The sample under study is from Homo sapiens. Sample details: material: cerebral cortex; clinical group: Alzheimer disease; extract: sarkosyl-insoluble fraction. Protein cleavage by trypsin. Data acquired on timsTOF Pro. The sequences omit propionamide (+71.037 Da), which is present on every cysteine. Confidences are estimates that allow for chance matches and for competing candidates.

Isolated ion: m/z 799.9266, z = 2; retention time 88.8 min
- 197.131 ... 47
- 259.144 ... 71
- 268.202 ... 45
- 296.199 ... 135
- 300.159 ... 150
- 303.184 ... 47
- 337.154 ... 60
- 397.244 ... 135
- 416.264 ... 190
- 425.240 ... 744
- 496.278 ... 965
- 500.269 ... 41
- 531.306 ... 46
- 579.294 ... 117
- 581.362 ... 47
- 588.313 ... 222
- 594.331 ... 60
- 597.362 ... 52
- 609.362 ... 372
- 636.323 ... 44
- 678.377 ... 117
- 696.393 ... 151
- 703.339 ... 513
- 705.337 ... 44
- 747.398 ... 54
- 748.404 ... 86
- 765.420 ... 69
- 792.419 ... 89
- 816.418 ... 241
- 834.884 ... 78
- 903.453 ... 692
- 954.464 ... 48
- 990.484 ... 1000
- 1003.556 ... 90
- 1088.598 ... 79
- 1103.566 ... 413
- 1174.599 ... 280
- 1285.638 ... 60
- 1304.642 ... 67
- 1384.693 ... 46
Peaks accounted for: no assignments
Suggested sequence: unassigned